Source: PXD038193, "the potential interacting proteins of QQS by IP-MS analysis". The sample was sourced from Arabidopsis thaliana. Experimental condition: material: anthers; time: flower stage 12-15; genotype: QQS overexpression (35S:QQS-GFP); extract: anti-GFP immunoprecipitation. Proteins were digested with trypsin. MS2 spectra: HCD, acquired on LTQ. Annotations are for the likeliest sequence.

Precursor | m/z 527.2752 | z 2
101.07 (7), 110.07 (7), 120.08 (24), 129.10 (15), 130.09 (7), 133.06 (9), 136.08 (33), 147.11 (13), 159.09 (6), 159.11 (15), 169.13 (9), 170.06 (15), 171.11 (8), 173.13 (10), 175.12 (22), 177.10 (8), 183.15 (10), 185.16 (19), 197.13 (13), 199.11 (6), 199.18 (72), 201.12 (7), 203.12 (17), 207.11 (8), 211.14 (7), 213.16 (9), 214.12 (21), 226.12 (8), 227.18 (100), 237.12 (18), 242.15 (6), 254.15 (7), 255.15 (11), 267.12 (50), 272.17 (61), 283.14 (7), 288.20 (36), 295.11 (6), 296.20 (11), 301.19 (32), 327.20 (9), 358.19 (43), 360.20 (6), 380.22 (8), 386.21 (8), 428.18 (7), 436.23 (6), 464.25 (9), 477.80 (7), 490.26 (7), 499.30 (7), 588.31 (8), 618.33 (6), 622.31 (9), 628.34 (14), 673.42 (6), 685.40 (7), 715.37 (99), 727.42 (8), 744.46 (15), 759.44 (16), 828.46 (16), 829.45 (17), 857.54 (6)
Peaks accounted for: y1 at 147.11, y3 at 301.19, y4 at 464.25, y7 at 759.44, y7(2+) at 380.22, b2 at 295.11, y1-H2O at 129.10, y1-NH3 at 130.09, a2 at 267.12, immonium F at 120.08, immonium Y at 136.08
Match: M(+15.99)FPVVYPGK
Probability: 98%
Monoisotopic mass: 1052.5365 Da
Matched intensity: 19%
Backbone bonds with an ion: 4 of 8
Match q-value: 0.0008
Protein: Subtilisin-like protease SBT1.6 (SBT1.6, O49607)
Protein positions: 365-373
Order not fixed by the main ion series: M1-F2, P3-V5, P7-G8